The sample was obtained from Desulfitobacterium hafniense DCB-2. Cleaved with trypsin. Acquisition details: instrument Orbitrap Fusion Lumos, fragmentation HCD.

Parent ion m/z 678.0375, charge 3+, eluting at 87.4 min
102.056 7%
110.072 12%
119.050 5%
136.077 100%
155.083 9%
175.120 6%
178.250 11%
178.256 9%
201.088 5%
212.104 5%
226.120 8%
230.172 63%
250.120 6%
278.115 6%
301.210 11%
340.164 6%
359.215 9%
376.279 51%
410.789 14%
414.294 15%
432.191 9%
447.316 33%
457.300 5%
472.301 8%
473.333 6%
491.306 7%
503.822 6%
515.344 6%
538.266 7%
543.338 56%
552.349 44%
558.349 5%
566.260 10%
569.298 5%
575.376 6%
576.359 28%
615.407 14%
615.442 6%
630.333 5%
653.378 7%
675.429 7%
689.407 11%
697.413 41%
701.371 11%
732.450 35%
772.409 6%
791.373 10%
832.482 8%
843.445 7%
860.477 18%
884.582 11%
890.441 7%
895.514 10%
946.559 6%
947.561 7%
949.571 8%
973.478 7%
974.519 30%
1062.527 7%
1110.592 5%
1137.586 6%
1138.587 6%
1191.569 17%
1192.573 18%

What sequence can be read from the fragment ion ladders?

For precursor m/z 678.0375 and charge 3+: neutral mass 2031.091 Da.

y ladder from the C-terminus, baseline water + proton = 19.018:
y1 376.279: +357.261 = K(+229.16)
y2 447.316: +71.037 = A
y3 576.359: +129.043 = E
y4 675.429: +99.070 = V
y5 732.450: +57.021 = G
y6 895.514: +163.064 = Y
Gap between the last y ion and the whole peptide (MH+): 1136.58 = a gap of unknown composition

b ladder from the N-terminus, baseline proton = 1.007:
b1 301.210: +300.203 = A with the terminal +229.16
b2 414.294: +113.084 = L/I
b3 543.338: +129.044 = E
b5 697.413: +154.075 = possibly G + P
b6 860.477: +163.064 = Y
b7 974.519: +114.042 = N
b8 1137.586: +163.067 = Y

Putting the steps together: (tmt)-ALE{154.075}YNYYGVEAK(tmt). This is not a full sequence. L is written for L/I.

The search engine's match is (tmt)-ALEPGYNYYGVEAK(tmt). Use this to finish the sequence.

- PG: calculated 154.074, observed 154.075
Total: 2031.072 Da calculated, 2031.091 Da from the precursor.

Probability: 0.99
Fragment annotation: {"102.056": "E immonium", "136.077": "Y immonium", "155.083": "int PG", "201.088": "int EA", "230.172": "whole tag", "250.120": "int YN-CO", "278.115": "int YN", "301.210": "b1", "376.279": "y1", "414.294": "b2", "432.191": "int PGYN", "447.316": "y2", "515.344": "a3", "543.338": "b3", "558.349": "y3-H2O", "576.359": "y3", "675.429": "y4", "697.413": "b5", "732.450": "y5", "832.482": "a6", "860.477": "b6", "895.514": "y6", "974.519": "b7", "1137.586": "b8", "1138.587": "b8 M+1"}